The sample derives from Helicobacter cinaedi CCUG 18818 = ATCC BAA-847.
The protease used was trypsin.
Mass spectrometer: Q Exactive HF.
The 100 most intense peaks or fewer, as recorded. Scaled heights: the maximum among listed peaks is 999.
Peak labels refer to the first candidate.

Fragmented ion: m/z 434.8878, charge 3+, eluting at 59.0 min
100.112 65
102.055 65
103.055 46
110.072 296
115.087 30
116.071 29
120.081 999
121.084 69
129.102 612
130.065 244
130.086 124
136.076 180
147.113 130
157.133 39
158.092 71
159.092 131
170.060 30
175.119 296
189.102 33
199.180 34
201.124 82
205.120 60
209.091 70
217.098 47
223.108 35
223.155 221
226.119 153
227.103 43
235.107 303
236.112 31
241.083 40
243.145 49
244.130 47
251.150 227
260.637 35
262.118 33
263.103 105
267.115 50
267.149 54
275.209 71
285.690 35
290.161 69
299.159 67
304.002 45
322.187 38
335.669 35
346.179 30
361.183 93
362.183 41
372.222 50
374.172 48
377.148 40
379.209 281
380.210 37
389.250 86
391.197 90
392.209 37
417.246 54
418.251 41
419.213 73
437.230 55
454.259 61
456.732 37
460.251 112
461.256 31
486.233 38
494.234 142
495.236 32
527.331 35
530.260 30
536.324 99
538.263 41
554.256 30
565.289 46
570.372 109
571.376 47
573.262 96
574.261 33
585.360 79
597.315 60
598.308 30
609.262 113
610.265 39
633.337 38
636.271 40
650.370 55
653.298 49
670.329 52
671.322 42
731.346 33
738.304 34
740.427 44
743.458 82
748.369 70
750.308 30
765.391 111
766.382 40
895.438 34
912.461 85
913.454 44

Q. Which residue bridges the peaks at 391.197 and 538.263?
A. Taking the difference yields 147.066, in agreement with phenylalanine (F), residue mass 147.068.

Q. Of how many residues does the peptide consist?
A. 10 residues in total.

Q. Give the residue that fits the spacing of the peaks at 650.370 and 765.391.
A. The observed gap, 115.021, agrees with the residue mass of aspartate (D), 115.027.

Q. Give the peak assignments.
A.
120.081: F immonium
121.084: F immonium 13C
129.102: y1-H2O
130.086: y1-NH3
147.113: y1
226.119: b2-H2O
227.103: b2-NH3
244.130: b2
260.637: b4-H2O++
275.209: y2
372.222: y3-NH3
374.172: b3-NH3
377.148: int. FDN
389.250: y3
391.197: b3
456.732: y7++
530.260: y8++
536.324: y4
538.263: b4
633.337: y5-NH3
636.271: b5-NH3
650.370: y5
653.298: b5
748.369: y6-NH3
750.308: b6-NH3
765.391: y6
895.438: y7-NH3
912.461: y7

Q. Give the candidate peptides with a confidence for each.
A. KN(+0.98)FFDNFNKK
How sure: confident, 99%
Also possible: nothing close

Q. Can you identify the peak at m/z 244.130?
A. m/z 244.130 is due to b2, that is, the first 2 residues (KN), charge 1+.

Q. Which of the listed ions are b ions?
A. b2, b3, b4 and b5.

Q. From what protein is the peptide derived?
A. YceI-like domain protein (HCBAA847_2166, A0AAI8MQV1), residues 89 to 98.

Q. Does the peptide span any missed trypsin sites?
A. 2 altogether: after K1 and K9.